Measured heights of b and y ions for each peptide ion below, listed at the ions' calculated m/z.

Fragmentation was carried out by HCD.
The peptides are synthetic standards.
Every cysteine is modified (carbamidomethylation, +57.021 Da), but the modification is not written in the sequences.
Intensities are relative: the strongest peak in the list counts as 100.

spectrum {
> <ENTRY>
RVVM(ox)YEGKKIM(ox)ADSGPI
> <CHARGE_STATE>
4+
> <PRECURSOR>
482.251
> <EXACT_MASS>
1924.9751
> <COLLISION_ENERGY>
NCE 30
# MZ	Abundance %	label
132.1019	9	y1+
229.1547	43	y2+
251.6440	19	b4++
355.2452	19	b3+
397.6969	6	b6++
480.2563	9	b12+++
502.2806	42	b4+
518.5987	18	b13+++
547.6093	6	b14+++
566.6165	100	b15+++
665.3439	32	b5+
719.8809	6	b12++
777.3943	4	b13++
794.3865	12	b6+
851.4080	4	b7+
}

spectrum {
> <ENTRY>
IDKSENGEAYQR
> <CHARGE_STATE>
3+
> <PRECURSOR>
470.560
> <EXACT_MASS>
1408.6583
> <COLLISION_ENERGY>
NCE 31
# MZ	Abundance %	label
175.1190	22	y1+
229.1183	4	b2+
233.6241	6	y3++
303.1775	23	y2+
466.2408	58	y3+
537.2780	100	y4+
573.2878	4	b5+
591.2809	20	y10++
648.7944	29	y11++
666.3206	15	y5+
687.3308	3	b6+
723.3420	23	y6+
744.3522	4	b7+
837.3849	13	y7+
873.3948	3	b8+
966.4276	8	y8+
1053.4596	22	y9+
}

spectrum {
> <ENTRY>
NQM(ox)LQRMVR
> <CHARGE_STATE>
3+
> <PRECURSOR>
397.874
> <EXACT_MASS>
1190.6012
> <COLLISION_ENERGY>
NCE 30
# MZ	Abundance %	label
175.1190	50	y1+
243.1088	9	b2+
274.1874	7	y2+
281.1681	21	y4++
345.1974	52	y5++
401.7394	100	y6++
405.2278	13	y3+
475.2571	50	y7++
539.2864	17	y8++
}